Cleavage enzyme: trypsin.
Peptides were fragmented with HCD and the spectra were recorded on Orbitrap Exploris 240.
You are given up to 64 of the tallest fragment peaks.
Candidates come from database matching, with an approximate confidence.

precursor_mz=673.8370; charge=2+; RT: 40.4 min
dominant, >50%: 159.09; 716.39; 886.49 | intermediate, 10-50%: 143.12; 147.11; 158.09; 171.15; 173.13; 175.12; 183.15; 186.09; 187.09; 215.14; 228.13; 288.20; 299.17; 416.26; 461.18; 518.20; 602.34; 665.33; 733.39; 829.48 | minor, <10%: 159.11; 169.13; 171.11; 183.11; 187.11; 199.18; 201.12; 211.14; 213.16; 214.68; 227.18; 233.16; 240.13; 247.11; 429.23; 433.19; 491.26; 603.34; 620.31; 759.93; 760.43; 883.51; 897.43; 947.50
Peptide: [-17.0265]-QYWGLNWQLR
Est. probability: 99%
PTMs: cyclisation to pyroglutamate on the N-terminus; Molecular formula: C65H87N17O15; Monoisotopic mass: 1345.6568 Da; Share of listed intensity explained: 61%; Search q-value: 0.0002
Ion assignments: 159.09 [Imm-W] | 886.49 [y7] | 716.39 [y5] | 175.12 [y1] | 518.20 [b4] | 602.34 [y4] | 158.09 [y1-NH3] | 461.18 [b3] | 288.20 [y2] | 829.48 [y6] | 416.26 [y3] | 143.12 [GL-CO internal] | 665.33 [prec-NH3²⁺] | 228.13 [LN internal] | 247.11 [a2] | 433.19 [a3] | 171.11 [GL internal]